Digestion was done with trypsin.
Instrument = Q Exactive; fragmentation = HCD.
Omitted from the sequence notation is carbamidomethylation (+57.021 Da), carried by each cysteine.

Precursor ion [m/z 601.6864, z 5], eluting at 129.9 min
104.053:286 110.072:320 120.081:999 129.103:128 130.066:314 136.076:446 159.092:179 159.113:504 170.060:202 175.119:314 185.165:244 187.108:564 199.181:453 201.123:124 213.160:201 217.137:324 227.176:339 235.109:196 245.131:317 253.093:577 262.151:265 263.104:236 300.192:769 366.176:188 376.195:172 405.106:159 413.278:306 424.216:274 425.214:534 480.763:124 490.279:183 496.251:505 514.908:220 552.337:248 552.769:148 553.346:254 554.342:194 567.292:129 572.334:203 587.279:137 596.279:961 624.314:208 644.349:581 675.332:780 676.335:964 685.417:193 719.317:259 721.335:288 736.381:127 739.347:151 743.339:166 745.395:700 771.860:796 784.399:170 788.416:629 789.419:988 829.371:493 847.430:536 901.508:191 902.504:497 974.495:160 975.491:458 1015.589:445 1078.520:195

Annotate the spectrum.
{"104.053": "Imm-M", "110.072": "Imm-H", "136.076": "Imm-Y", "159.092": "Imm-W", "175.119": "y1", "253.093": "b2", "262.151": "y2", "366.176": "b3", "425.214": "y3", "490.279": "internal-PGVVH", "496.251": "y4", "552.769": "b10^2+", "567.292": "y5", "587.279": "b11-H2O^2+", "596.279": "b11^2+", "624.314": "y6", "675.332": "b19^3+", "719.317": "b13^2+", "721.335": "y7-H2O", "739.347": "y7", "784.399": "y15^2+", "1078.520": "y10"}

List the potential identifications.
1) DHLTAATHWASMDPGVVHPELN[Deamidated]GAAYSR (secure)

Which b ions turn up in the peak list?
b2, b3, b10, b11, b13 and b19.

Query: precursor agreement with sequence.
Calc. m/z 601.6859, error +0.8 ppm.